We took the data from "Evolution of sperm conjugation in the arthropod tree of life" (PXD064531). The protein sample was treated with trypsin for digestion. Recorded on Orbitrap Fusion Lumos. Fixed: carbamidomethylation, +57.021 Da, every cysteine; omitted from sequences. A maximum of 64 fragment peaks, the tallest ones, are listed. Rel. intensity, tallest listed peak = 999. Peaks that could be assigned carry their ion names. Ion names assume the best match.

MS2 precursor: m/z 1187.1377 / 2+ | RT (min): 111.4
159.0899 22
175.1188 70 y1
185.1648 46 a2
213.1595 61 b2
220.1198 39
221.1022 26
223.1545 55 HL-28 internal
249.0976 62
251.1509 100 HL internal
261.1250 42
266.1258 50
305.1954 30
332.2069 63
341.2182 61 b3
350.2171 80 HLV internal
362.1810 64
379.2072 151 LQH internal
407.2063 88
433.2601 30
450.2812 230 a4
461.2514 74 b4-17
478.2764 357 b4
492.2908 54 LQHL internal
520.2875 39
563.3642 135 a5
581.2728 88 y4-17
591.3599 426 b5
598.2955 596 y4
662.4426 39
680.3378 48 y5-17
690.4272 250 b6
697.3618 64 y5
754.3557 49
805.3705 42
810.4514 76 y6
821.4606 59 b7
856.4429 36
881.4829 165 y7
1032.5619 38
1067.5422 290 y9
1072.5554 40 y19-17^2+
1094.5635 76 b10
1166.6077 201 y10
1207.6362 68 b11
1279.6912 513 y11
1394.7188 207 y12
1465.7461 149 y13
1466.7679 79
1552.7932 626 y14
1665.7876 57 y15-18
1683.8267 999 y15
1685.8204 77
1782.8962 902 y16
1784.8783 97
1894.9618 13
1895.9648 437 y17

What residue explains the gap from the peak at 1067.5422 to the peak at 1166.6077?
Observed 99.0655, residue mass 99.0684, matched to valine (V).

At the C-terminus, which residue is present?
Arginine, written R.

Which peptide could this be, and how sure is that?
* VLQHLVMSADLVGEALVPYYR - 0.99